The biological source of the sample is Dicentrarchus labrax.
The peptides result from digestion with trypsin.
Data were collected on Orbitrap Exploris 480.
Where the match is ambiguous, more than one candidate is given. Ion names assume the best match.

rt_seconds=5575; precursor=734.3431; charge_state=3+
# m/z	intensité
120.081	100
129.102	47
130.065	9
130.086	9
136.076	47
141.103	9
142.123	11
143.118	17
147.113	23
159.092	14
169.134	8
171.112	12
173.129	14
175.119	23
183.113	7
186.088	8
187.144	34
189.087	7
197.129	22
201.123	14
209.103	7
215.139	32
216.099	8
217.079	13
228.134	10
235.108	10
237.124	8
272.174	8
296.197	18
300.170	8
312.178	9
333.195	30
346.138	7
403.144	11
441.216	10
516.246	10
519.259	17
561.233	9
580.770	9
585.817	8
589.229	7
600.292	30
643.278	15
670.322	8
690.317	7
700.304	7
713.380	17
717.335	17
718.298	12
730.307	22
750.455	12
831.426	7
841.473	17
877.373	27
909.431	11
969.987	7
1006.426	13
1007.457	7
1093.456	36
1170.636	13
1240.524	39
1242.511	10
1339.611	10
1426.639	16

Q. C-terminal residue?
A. Arginine, written R.

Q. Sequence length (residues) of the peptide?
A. 19 residues.

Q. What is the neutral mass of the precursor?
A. 2200.007 Da, calculated as (m/z − 1.00728) × 3.

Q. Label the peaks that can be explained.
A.
175.12: y1
312.18: y2
441.22: y3
643.28: y5
730.31: y6
877.37: y7
1006.43: y8
1093.46: y9
1240.52: y10
1339.61: y11
1426.64: y12
215.14: b2
197.13: b2-H2O
296.20: b3-H2O
187.14: a2
143.12: VA-CO internal
171.11: VA internal
173.13: TV-CO internal
183.11: TV-H2O internal
186.09: AN internal
201.12: TV internal
235.11: FS internal
120.08: Imm-F

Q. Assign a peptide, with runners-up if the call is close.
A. LTVANFESVFSEFSSDEHR
Conf.: 0.99

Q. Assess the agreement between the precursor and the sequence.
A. A theoretical m/z of 734.3430 puts the error at +0.1 ppm.

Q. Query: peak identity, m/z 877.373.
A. The ion observed at m/z 877.373 is y7. It represents the last 7 residues (FSSDEHR), charge 1+.

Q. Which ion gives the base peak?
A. mz=120.081; ion=Imm-F; description=the immonium ion of phenylalanine

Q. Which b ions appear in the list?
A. b2.